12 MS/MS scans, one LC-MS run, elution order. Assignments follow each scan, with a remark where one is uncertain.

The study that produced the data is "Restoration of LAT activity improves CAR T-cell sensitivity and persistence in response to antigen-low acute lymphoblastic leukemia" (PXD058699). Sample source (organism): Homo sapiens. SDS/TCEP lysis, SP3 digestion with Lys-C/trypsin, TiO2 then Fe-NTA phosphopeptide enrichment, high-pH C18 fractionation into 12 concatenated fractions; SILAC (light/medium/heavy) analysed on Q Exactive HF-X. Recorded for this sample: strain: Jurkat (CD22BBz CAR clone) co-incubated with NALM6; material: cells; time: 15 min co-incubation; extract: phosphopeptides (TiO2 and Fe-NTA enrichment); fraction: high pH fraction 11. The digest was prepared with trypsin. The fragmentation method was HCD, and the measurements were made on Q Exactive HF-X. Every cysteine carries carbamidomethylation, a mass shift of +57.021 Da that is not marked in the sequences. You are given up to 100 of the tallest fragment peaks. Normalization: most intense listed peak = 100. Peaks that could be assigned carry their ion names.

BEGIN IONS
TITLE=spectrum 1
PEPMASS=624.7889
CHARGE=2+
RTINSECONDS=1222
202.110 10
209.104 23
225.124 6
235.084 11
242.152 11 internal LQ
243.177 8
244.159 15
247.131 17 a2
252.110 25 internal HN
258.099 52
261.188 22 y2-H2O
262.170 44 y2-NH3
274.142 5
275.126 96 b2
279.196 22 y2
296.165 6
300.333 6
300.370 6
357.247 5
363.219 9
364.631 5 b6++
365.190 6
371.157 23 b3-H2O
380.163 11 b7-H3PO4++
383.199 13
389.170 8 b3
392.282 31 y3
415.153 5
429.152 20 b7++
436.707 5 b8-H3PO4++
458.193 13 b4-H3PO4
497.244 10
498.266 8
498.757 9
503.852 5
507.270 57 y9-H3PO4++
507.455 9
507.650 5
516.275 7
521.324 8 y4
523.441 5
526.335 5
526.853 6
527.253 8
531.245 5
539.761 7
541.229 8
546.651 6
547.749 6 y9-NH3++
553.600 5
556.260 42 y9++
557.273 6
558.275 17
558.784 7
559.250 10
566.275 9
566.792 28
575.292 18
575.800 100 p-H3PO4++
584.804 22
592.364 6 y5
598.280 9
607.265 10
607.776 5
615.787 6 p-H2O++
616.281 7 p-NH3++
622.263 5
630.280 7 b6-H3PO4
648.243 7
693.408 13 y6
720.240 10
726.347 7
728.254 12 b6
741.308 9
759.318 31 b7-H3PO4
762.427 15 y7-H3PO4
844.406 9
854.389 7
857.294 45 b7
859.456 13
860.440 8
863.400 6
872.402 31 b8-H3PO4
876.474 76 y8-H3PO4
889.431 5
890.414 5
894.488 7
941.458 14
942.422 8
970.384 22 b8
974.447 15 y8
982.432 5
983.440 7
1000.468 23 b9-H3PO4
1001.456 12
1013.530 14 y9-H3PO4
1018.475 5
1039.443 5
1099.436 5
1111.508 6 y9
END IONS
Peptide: HHNS(+79.97)TAELQK(+4.03), probability 98%
PTMs: phosphorylation on S4 and a SILAC label on K10
Monoisotopic mass: 1247.5598 Da
Cleavages seen: 8 of 9
Measured neutral mass: 1247.563 Da

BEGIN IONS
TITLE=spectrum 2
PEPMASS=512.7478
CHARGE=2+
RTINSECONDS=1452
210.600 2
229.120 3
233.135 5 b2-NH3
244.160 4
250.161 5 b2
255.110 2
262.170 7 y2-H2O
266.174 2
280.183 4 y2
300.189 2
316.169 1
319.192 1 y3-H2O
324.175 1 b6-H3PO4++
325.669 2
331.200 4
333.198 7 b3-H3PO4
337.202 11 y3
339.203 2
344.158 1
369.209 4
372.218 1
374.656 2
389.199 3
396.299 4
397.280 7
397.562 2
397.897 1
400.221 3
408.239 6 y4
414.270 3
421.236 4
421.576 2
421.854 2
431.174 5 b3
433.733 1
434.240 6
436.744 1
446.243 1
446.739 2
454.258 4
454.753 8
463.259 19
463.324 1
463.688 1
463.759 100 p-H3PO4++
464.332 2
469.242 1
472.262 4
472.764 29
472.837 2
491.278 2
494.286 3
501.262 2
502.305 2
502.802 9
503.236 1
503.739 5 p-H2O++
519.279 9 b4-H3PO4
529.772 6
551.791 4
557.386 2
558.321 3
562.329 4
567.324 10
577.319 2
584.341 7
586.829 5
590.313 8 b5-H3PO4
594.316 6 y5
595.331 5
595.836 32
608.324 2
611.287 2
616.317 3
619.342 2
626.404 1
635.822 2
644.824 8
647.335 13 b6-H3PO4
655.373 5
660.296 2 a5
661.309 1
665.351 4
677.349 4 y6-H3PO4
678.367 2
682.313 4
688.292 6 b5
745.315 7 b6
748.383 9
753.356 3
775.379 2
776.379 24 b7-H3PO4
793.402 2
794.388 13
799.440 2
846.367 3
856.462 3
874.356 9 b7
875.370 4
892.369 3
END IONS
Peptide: SR(+6.02)T(+79.97)WAGEK(+4.03), probability 98%
PTMs: a heavy SILAC label on R2, phosphorylation on T3 and a SILAC label on K8
Monoisotopic mass: 1023.4784 Da
Cleavages seen: 6 of 7
Measured neutral mass: 1023.481 Da

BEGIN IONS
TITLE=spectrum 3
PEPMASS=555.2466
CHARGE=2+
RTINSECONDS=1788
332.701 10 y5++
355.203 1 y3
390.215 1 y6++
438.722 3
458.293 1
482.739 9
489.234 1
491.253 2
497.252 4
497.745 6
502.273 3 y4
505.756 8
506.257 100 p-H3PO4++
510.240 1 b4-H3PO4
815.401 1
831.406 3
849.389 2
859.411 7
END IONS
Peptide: YS(+79.97)DR(+6.02)FSSR(+6.02), probability 65% or anything else, probability 35%
Measured neutral mass: 1108.479 Da

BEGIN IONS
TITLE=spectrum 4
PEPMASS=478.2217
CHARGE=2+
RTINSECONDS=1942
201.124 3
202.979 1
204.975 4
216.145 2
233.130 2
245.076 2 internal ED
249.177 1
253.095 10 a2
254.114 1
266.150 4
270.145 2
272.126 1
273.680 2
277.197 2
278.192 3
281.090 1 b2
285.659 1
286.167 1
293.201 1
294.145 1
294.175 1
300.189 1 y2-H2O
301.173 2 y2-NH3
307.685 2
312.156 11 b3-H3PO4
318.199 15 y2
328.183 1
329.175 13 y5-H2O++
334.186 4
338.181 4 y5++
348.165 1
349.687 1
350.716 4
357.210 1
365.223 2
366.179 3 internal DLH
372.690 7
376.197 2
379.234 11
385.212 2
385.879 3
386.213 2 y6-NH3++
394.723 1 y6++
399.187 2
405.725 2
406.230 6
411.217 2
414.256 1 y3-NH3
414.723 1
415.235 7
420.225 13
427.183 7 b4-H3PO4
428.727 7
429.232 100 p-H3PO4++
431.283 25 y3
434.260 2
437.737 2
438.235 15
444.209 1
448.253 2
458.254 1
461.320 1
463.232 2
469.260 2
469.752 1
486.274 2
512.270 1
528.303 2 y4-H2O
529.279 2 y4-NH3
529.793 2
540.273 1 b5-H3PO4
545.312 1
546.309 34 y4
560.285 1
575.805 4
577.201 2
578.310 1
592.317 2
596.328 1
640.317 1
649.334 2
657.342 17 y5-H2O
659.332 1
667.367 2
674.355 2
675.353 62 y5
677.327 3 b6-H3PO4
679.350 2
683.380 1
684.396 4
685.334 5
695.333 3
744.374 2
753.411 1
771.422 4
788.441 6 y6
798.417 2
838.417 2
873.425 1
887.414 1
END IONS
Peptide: S(+79.97)IEDLHR(+6.02), probability 50% or S(+79.97)LEDIHR(+6.02), probability 50%
I/L variants: identical fragment masses.
Measured neutral mass: 954.429 Da

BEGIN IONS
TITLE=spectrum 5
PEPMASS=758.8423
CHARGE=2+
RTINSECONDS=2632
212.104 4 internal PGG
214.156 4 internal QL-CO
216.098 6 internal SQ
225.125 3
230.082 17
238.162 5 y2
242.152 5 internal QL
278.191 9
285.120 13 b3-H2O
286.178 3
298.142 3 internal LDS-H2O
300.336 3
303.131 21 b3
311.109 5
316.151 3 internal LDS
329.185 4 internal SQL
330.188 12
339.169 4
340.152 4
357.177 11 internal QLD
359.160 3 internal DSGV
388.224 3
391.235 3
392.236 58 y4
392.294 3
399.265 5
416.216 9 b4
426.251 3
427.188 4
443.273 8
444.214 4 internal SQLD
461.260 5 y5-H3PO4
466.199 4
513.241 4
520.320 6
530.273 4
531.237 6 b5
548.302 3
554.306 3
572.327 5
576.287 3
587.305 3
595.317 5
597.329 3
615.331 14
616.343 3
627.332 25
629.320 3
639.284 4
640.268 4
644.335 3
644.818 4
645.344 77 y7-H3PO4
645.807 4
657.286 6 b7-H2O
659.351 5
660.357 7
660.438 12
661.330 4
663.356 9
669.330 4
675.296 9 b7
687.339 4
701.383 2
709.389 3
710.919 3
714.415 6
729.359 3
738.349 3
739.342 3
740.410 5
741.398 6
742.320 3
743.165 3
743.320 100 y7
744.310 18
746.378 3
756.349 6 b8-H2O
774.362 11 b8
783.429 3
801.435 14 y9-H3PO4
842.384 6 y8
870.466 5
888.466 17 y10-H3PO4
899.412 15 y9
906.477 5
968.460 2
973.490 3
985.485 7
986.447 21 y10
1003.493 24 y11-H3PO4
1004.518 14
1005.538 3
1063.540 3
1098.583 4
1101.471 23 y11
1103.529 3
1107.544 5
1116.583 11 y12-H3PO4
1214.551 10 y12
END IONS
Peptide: SSQLDSGVPSS(+79.97)PGGR(+6.02), probability 95%
PTMs: phosphorylation on S11 and a heavy SILAC label on R15
Monoisotopic mass: 1515.6662 Da
Cleavages seen: 8 of 14
Measured neutral mass: 1515.670 Da

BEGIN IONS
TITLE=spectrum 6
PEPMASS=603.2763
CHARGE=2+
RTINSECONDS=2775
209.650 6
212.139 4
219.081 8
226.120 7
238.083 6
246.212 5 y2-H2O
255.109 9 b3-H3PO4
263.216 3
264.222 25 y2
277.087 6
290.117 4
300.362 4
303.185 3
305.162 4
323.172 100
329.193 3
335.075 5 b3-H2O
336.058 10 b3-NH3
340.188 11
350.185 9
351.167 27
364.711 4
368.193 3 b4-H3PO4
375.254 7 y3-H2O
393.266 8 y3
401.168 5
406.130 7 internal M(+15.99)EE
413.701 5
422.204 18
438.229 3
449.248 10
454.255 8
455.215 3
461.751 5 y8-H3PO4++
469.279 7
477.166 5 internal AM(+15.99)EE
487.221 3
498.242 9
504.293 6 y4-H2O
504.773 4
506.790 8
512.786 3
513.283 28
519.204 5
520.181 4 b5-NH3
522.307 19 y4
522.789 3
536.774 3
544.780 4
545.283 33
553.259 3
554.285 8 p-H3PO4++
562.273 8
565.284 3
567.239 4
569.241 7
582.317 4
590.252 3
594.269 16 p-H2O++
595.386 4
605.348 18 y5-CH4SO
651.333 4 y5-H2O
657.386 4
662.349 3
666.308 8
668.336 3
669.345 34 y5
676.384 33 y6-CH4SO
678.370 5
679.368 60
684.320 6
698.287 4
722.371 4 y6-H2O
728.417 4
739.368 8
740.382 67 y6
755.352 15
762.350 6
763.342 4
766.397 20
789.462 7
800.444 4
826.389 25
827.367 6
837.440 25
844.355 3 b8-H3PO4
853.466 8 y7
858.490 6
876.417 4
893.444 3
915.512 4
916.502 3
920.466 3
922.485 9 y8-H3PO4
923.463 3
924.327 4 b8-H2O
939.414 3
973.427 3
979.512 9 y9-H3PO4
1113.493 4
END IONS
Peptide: QGS(+79.97)LAM(+15.99)EELK(+4.03), probability 99%
PTMs: phosphorylation on S3, oxidation on M6 and a SILAC label on K10
Monoisotopic mass: 1204.5349 Da
Cleavages seen: 6 of 9
Measured neutral mass: 1204.538 Da

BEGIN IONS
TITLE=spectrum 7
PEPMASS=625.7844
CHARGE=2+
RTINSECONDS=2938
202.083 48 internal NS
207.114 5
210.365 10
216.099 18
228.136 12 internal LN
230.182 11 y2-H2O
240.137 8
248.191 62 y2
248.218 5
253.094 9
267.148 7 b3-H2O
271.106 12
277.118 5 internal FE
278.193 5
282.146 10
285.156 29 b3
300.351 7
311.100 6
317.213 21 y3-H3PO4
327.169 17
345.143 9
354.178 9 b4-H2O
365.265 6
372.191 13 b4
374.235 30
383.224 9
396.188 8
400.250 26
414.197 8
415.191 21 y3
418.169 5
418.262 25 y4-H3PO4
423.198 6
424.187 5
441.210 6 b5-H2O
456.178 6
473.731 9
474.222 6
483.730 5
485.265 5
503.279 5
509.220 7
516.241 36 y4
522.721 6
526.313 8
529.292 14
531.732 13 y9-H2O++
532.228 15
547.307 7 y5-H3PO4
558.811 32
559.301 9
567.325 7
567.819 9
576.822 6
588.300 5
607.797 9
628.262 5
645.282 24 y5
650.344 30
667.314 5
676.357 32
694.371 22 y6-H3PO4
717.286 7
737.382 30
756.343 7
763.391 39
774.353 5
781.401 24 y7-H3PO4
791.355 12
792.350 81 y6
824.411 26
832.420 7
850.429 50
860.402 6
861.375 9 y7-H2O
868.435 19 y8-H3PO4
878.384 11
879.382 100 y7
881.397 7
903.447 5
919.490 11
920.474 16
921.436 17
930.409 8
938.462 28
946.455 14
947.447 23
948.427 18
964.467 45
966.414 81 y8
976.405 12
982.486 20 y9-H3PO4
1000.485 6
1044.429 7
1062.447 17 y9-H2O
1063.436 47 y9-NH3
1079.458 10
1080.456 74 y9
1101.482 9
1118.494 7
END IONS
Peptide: GLNSSFETS(+79.97)PK(+4.03), probability 98%
PTMs: phosphorylation on S9 and a SILAC label on K11
Monoisotopic mass: 1249.5530 Da
Cleavages seen: 8 of 10
Measured neutral mass: 1249.554 Da

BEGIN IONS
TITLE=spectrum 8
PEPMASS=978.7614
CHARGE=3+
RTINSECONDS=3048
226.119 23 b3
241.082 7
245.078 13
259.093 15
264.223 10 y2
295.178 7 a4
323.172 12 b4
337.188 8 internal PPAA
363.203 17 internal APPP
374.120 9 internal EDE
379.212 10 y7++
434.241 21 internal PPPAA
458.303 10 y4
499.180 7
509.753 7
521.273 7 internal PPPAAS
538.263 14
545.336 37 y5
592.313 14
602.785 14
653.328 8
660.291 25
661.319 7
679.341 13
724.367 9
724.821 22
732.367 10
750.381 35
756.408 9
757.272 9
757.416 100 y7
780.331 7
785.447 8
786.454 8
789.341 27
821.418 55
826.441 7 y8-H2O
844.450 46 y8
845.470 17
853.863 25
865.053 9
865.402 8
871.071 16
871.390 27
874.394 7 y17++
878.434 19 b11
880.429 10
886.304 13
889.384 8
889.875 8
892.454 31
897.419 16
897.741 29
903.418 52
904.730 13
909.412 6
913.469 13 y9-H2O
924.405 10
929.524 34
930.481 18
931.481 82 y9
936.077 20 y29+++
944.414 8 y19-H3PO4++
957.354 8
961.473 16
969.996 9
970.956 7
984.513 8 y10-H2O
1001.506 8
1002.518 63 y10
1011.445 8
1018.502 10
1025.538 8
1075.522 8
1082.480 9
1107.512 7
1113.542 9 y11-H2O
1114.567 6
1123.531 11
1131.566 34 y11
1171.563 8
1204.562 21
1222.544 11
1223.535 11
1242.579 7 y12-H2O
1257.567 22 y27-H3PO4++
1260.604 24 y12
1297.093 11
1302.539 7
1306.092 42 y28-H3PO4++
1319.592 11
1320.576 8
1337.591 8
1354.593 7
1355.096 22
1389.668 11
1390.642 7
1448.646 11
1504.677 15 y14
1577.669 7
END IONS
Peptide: GAPPPAASASAAAS(+79.97)GGEDEEEASSPDSGHLK(+4.03), probability 75% or GAPPPAAS(+79.97)ASAAASGGEDEEEASSPDSGHLK(+4.03), probability 15% or GAPPPAASAS(+79.97)AAASGGEDEEEASSPDSGHLK(+4.03), probability 5%
Too few site-determining ions to place the modification firmly.
Measured neutral mass: 2933.262 Da

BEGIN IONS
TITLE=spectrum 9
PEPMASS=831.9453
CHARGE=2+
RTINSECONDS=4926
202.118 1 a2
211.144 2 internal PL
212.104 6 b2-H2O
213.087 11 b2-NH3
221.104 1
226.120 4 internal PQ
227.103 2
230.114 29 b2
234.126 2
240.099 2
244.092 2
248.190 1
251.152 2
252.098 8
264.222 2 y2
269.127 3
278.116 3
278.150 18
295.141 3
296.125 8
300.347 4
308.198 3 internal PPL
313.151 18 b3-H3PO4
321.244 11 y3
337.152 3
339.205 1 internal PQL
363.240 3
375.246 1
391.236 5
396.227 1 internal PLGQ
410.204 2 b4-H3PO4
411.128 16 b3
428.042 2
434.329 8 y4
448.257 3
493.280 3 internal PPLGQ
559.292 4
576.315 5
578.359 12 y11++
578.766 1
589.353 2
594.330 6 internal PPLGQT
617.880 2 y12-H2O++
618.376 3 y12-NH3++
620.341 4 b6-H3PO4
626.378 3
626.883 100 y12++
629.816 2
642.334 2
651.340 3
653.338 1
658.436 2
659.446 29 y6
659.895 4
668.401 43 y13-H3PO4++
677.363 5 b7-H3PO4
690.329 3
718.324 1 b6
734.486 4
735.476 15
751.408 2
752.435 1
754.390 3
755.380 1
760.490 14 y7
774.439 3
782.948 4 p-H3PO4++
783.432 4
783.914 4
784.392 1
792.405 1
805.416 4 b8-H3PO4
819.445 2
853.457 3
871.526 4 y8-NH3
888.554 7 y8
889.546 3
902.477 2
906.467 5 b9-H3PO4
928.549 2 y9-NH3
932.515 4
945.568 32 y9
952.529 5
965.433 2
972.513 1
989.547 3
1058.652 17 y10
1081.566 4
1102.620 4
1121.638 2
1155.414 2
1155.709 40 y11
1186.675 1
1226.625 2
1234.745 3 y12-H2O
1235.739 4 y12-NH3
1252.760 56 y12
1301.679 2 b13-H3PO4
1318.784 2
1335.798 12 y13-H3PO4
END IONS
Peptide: TQT(+79.97)PPLGQTPQLGLK(+4.03), probability 99%
PTMs: phosphorylation on T3 and a SILAC label on K15
Monoisotopic mass: 1661.8691 Da
Cleavages seen: 11 of 14
Measured neutral mass: 1661.876 Da

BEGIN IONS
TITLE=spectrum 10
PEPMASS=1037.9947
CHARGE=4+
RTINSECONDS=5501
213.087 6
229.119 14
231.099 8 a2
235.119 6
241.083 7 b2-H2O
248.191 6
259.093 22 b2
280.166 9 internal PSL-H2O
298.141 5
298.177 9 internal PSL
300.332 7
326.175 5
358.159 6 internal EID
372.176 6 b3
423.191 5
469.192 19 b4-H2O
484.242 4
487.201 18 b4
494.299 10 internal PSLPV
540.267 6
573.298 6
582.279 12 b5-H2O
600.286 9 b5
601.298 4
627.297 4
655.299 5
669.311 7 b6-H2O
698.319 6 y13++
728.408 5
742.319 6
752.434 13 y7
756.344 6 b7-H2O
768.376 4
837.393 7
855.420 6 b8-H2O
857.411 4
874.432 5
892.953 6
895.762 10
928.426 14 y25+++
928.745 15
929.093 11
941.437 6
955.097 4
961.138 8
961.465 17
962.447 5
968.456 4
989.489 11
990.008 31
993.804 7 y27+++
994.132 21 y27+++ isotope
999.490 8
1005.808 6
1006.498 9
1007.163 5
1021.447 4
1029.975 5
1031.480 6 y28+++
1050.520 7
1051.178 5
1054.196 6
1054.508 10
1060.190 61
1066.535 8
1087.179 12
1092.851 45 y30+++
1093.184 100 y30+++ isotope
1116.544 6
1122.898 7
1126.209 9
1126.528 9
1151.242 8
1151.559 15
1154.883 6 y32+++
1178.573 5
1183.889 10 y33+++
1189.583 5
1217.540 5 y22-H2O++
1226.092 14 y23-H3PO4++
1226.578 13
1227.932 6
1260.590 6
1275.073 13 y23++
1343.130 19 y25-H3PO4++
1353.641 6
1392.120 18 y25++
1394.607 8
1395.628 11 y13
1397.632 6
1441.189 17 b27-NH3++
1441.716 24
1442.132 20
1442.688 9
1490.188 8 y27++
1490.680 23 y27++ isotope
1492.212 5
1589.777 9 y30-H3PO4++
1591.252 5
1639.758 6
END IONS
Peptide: EEIDLSSVPSLPVPHPAQTQR(+6.02)PS(+79.97)SDSGCSHDSVLSGQR(+6.02), probability 35% or EEIDLSSVPSLPVPHPAQTQR(+6.02)PSS(+79.97)DSGCSHDSVLSGQR(+6.02), probability 25% or EEIDLSSVPSLPVPHPAQT(+79.97)QR(+6.02)PSSDSGCSHDSVLSGQR(+6.02), probability 25% or anything else, probability 15%
Too few site-determining ions to place the modification firmly.
Measured neutral mass: 4147.950 Da

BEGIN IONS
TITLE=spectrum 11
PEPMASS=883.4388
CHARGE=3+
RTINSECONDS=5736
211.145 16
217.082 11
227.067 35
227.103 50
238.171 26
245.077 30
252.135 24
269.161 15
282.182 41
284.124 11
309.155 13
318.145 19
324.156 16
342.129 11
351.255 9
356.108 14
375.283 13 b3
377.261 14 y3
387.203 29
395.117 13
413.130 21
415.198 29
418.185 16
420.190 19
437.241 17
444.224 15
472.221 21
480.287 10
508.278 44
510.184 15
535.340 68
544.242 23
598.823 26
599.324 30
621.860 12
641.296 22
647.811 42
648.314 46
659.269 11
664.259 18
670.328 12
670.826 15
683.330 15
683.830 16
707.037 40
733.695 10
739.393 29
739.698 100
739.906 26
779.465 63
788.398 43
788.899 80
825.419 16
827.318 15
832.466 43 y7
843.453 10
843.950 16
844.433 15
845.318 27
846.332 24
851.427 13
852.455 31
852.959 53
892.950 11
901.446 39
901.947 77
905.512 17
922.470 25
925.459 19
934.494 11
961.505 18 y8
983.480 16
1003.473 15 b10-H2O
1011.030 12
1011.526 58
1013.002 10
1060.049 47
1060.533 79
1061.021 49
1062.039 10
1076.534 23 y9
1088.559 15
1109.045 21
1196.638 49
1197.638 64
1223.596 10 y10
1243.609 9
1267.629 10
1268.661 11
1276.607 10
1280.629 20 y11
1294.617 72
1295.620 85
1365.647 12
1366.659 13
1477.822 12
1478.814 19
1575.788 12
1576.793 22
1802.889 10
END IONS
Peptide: VLR(+6.02)PPGGGS(+79.97)NFSLGFDEPTEQPVR(+6.02), probability 60% or VLR(+6.02)PPGGGSNFS(+79.97)LGFDEPTEQPVR(+6.02), probability 30%
Too few site-determining ions to place the modification firmly.
Measured neutral mass: 2647.295 Da

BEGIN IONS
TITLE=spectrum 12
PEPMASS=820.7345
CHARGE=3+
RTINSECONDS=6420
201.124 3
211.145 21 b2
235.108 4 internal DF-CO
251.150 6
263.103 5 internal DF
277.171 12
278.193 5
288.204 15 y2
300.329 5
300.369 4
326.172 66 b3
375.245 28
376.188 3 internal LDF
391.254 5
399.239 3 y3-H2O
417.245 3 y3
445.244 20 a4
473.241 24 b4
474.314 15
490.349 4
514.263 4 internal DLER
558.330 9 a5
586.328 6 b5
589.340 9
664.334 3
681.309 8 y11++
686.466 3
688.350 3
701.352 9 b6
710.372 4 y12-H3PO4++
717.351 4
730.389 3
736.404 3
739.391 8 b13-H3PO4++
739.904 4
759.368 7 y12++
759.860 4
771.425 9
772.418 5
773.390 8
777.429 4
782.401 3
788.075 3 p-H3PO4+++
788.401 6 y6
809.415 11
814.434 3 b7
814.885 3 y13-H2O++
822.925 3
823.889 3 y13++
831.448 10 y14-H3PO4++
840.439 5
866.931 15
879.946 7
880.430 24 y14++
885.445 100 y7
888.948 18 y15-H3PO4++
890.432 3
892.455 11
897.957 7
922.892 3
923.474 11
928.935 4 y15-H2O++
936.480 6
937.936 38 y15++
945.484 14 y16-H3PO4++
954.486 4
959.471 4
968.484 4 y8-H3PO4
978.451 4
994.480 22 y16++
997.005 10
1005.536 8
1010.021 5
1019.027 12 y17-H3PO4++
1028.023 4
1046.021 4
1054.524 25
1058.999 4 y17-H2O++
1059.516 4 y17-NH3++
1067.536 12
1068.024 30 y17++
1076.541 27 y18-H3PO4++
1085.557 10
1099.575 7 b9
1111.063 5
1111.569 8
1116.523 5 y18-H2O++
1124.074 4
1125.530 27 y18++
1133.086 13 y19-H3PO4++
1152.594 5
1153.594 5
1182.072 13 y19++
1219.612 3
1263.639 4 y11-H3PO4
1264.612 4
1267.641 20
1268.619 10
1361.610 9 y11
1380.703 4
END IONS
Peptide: PLDFLDLERPPTT(+79.97)PQNEEIR, probability 90% or PLDFLDLERPPT(+79.97)TPQNEEIR, probability 10%
Too few site-determining ions to place the modification firmly.
PTMs: phosphorylation on T13
Monoisotopic mass: 2459.1734 Da
Cleavages seen: 13 of 19
Measured neutral mass: 2459.182 Da